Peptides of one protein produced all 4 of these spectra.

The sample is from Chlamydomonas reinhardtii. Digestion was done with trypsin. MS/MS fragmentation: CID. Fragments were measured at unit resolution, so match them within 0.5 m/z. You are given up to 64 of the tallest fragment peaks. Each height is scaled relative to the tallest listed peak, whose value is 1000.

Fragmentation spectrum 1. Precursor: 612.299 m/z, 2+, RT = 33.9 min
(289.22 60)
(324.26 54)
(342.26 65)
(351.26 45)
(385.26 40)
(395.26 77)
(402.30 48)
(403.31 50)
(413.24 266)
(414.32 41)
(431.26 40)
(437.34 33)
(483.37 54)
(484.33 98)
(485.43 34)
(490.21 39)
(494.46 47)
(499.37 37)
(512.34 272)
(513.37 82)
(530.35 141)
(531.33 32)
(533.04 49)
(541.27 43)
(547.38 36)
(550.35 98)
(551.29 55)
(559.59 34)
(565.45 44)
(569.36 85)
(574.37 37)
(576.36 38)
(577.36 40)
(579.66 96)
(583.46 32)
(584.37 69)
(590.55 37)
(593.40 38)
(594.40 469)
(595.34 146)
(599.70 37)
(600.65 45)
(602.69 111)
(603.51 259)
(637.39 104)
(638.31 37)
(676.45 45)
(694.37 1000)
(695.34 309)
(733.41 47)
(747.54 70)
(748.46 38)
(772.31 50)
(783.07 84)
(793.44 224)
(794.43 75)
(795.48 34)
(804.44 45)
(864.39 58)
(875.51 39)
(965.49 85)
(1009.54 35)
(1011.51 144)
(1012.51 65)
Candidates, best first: {"EETAVGSFVER": 0.99}
Assignments: 342.26 -> b3-H2O, 385.26 -> y3-H2O, 413.24 -> b4-H2O, 414.32 -> b4-H2O M+1, 431.26 -> b4, 512.34 -> b5-H2O, 513.37 -> b5-H2O M+1, 530.35 -> b5, 531.33 -> b5 M+1, 550.35 -> y4, 569.36 -> b6-H2O, 603.51 -> parent-H2O(2+), 637.39 -> y5, 638.31 -> y5 M+1, 676.45 -> y6-H2O, 694.37 -> y6, 695.34 -> y6 M+1, 793.44 -> y7, 794.43 -> y7 M+1, 864.39 -> y8, 965.49 -> y9

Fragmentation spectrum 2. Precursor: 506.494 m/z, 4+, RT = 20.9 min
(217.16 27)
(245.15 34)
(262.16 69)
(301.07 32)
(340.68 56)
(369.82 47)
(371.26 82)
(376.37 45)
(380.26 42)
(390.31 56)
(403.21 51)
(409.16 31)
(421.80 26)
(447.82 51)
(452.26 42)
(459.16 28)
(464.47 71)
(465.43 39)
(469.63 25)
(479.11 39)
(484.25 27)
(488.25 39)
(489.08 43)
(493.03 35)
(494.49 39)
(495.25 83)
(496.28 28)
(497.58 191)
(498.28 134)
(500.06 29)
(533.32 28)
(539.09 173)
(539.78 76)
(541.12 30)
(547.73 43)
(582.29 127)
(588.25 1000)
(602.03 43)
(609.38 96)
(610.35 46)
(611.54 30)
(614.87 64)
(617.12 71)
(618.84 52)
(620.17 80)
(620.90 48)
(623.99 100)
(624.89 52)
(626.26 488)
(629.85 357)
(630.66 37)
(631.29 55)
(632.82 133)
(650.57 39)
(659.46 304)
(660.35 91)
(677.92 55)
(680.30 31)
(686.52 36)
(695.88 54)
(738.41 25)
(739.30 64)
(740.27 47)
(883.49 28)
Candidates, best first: {"FNFSHGTHQAHQEVLDR": 0.99}
Assignments: 262.16 -> b2, 403.21 -> y3, 409.16 -> b3, 539.09 -> y14(3+) or y9-H2O(2+), 582.29 -> y15-H2O(3+) or y15-NH3(3+), 588.25 -> y15(3+), 620.17 -> y16-H2O(3+), 623.99 -> b11-H2O(2+), 626.26 -> y16(3+), 631.29 -> y5, 632.82 -> b11(2+)

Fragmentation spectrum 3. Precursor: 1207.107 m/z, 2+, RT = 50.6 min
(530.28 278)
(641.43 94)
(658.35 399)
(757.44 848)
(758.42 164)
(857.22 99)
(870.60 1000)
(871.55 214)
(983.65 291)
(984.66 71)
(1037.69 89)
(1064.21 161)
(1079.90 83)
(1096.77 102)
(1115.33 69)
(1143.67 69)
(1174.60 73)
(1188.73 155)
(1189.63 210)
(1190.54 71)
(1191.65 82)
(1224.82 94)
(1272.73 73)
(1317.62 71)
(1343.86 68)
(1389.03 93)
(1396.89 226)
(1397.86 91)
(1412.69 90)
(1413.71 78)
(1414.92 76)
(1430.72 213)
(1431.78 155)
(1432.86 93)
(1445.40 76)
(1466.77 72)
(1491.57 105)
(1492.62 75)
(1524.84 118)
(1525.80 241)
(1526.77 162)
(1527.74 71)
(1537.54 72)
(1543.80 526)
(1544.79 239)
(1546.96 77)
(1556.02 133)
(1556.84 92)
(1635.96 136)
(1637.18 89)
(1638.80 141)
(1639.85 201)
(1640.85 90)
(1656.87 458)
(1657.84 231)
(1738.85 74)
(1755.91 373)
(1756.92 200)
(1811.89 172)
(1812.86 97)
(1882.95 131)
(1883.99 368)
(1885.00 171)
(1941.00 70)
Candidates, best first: {"LAAFQAGDDQGDQLIIVQGPSNR": 0.99}
Assignments: 530.28 -> y5, 641.43 -> b7-H2O, 658.35 -> y6, 757.44 -> y7, 758.42 -> y7 M+1, 870.60 -> y8, 871.55 -> y8 M+1, 983.65 -> y9, 984.66 -> y9 M+1, 1079.90 -> y20(2+), 1096.77 -> y10, 1115.33 -> y21(2+), 1189.63 -> b12, 1190.54 -> b12 M+1, 1224.82 -> y11, 1317.62 -> b13, 1396.89 -> y13, 1397.86 -> y13 M+1, 1412.69 -> b14-H2O, 1430.72 -> b14, 1431.78 -> b14 M+1, 1524.84 -> y14, 1525.80 -> b15-H2O, 1543.80 -> b15, 1544.79 -> b15 M+1, 1638.80 -> b16-H2O, 1639.85 -> y15, 1640.85 -> y15 M+1, 1656.87 -> b16, 1657.84 -> b16 M+1, 1738.85 -> b17-NH3, 1755.91 -> b17, 1756.92 -> b17 M+1, 1811.89 -> y17, 1812.86 -> y17 M+1, 1882.95 -> y18, 1883.99 -> b18, 1885.00 -> b18 M+1, 1941.00 -> b19

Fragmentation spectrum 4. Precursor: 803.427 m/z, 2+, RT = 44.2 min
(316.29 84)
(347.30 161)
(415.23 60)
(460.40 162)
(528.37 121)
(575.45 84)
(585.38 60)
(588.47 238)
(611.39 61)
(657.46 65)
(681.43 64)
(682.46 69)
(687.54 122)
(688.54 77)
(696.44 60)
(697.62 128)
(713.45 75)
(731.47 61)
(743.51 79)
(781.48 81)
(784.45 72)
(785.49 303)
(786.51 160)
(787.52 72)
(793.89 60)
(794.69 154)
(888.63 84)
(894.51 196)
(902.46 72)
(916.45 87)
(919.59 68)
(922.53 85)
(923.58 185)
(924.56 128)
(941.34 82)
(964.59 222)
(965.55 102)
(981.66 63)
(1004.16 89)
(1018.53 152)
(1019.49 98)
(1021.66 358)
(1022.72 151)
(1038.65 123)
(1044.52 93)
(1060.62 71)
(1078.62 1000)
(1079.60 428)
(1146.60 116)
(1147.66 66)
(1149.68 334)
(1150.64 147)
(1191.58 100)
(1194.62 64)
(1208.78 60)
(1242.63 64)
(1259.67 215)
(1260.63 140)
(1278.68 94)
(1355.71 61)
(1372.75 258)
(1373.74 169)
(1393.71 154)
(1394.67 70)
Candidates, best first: {"VLDEAGGYNVQIISK": 0.99}
Assignments: 347.30 -> y3, 460.40 -> y4, 528.37 -> b5, 575.45 -> y11(2+), 585.38 -> b6, 588.47 -> y5, 687.54 -> y6, 697.62 -> y13(2+), 784.45 -> y7-NH3, 794.69 -> parent-H2O(2+), 902.46 -> b9-NH3, 919.59 -> b9, 964.59 -> y8, 965.55 -> y8 M+1, 1018.53 -> b10, 1019.49 -> b10 M+1, 1021.66 -> y9, 1022.72 -> y9 M+1, 1060.62 -> y10-H2O, 1078.62 -> y10, 1079.60 -> y10 M+1, 1146.60 -> b11, 1147.66 -> b11 M+1, 1149.68 -> y11, 1150.64 -> y11 M+1, 1242.63 -> b12-NH3, 1259.67 -> b12, 1260.63 -> b12 M+1, 1278.68 -> y12, 1355.71 -> b13-NH3, 1372.75 -> b13, 1373.74 -> b13 M+1, 1393.71 -> y13, 1394.67 -> y13 M+1

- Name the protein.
  Pyruvate kinase (CHLRE_03g144847v5, A0A2K3DV78).